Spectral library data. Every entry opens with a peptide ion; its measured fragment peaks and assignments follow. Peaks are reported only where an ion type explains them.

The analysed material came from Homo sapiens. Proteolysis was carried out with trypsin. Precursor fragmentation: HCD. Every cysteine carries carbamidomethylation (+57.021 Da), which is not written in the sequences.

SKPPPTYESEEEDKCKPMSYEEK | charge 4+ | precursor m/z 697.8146
195.113 10 int(PP)
198.123 15 b2-18
199.107 4 b2-17
216.134 37 b2
258.144 16 y2-18
276.155 14 y2
393.213 4 b4-17
442.199 8 y7^2
556.278 4 int(PPPTY)
586.256 4 y9^2
619.768 22 y20^4
620.020 22 y20^4 isotope
620.272 22 y20^4 2nd isotope
644.033 49 y21^4
644.283 85 y21^4 isotope
644.532 78 y21^4 2nd isotope
650.310 3 y10^2
650.807 4 y10^2 isotope
655.292 12 y5
685.321 10 int(PPPTYE)
707.820 9 y11^2
772.339 9 y12^2
793.664 20 y19^3
826.021 60 y20^3
836.865 9 y13^2
858.373 100 y21^3
883.385 40 y7
901.385 14 y14^2
936.391 3 y15-17^2
944.900 12 y15^2
1009.425 4 y16^2
1011.483 4 y8
1090.953 5 y17^2
1141.471 8 y18^2
1190.001 21 y19^2
Estimated probability: 99%